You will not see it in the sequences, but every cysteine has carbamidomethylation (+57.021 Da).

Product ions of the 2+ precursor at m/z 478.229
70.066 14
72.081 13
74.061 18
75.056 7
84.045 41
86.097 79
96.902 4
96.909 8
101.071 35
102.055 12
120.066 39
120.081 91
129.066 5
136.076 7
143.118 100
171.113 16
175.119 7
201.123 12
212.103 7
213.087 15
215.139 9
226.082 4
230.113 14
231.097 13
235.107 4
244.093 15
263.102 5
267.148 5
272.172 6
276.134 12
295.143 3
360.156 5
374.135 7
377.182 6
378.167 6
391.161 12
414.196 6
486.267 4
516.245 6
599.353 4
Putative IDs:
#1 GIQDFFQT (confidence 55%)
Fragment ions:
120.07 y1 +T
171.11 b2 +GI
414.20 b4 +QD
102.06 y1-H2O
230.11 y2-H2O
231.10 y2-NH3
377.18 y3-H2O
378.17 y3-NH3
143.12 a2
235.11 internal DF-CO
244.09 internal QD
263.10 internal DF
267.15 internal FF-CO
276.13 internal FQ
295.14 internal FF
391.16 internal QDF
74.06 Imm-T
84.05 Imm-Q-NH3
86.10 Imm-L/I
101.07 Imm-Q
120.08 Imm-F

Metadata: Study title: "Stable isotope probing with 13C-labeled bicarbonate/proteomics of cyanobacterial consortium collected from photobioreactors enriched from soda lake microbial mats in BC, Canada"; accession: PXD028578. The material is from Phormidium sp. OSCR. Sample conditions: material: cell pellet; treatment: 13C-bicarbonate (2% 13C); setting: stirred photobioreactor, 16:8 h light:dark. For digestion, trypsin was used. Mass spectrometer Q Exactive, fragmentation HCD.